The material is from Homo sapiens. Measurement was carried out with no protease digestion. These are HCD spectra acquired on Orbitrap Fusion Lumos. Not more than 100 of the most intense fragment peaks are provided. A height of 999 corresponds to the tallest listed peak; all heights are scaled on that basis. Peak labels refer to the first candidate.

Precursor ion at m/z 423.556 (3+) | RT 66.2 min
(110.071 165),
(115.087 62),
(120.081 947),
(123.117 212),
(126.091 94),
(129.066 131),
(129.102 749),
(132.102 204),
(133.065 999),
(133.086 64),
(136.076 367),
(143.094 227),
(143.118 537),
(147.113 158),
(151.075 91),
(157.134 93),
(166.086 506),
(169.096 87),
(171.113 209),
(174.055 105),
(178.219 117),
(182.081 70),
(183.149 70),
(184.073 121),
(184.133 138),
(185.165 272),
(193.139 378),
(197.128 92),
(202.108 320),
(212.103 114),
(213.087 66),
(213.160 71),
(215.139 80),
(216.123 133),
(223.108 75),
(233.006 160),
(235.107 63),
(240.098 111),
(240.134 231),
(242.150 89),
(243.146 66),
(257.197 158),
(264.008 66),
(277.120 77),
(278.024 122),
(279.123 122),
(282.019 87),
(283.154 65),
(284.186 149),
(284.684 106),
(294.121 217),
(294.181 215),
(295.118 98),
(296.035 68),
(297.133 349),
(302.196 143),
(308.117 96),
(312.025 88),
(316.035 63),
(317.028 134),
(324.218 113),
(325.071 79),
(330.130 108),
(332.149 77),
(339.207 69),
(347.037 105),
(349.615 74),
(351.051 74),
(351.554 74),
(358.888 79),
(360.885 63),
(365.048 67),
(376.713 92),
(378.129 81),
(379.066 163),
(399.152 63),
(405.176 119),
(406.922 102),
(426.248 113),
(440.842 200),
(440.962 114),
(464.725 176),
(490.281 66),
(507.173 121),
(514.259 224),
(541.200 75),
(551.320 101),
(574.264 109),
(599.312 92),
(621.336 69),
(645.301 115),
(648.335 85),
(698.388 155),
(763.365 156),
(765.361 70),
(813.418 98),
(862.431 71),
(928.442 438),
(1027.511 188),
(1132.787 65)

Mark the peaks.
166.086 [y1], 294.181 [y2], 551.320 [y4], 698.388 [y5], 813.418 [y6], 928.442 [y7], 464.725 [y7 2+], 1027.511 [y8], 514.259 [y8 2+], 599.312 [y10 2+], 129.066 [b2], 242.150 [b3], 330.130 [internal VDD], 378.129 [internal DDF], 507.173 [internal DDFE], 120.081 [imm. F]

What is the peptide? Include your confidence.
AGLVDDFEKKF
How sure: confident, 99%

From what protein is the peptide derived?
ATP synthase peripheral stalk subunit d, mitochondrial (ATP5PD, O75947), residues 64 to 74.

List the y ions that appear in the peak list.
y1, y2, y4, y5, y6, y7, y8 and y10.

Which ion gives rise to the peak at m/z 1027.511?
Peak at m/z 1027.511, assigned y8: the last 8 residues (VDDFEKKF), charge 1+.